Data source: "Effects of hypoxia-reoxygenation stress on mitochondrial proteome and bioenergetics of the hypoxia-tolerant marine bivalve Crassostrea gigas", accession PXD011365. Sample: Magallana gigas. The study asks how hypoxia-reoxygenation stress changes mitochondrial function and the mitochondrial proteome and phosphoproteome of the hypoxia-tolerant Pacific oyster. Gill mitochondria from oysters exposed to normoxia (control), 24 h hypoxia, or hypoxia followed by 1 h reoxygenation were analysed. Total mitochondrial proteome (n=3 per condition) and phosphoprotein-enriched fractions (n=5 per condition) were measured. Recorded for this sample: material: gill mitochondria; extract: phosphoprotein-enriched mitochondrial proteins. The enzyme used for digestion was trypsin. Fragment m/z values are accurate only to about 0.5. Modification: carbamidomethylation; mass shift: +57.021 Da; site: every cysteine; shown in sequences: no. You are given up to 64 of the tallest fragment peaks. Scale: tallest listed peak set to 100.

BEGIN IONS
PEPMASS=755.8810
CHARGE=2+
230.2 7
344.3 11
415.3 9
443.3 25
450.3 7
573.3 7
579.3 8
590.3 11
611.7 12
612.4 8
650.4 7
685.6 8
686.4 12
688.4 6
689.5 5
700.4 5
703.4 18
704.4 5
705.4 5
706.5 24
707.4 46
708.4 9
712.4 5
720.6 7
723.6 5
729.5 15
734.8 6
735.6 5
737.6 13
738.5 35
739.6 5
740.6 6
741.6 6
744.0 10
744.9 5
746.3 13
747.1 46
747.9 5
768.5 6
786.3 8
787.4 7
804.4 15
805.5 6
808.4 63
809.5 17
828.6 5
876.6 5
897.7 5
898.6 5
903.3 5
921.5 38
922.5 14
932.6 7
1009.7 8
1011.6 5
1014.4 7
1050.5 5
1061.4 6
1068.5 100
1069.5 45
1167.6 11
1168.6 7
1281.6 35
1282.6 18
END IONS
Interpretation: TQNVFLTGAEMTAK
Confidence: 99%
PTMs: none; Molecular formula: C65H107N17O22S; Monoisotopic mass: 1509.7497 Da; Explained intensity: 70%; Species: Magallana gigas
Ions assigned:
b2	230.2
b3	344.3
a4	415.3
b4	443.3
y4	450.3
b5-NH3	573.3
y5	579.3
b5	590.3
y6	650.4
b6-NH3	686.4
b6	703.4
b6 13C	704.4
y13(2+)	705.4
y7	707.4
y7 13C	708.4
parent-H2O(2+)	747.1
b7-H2O	786.3
b7	804.4
b7 13C	805.5
y8	808.4
y8 13C	809.5
y9	921.5
y9 13C	922.5
b9	932.6
y10-H2O	1050.5
b10	1061.4
y10	1068.5
y10 13C	1069.5
y11	1167.6
y11 13C	1168.6
y12	1281.6
y12 13C	1282.6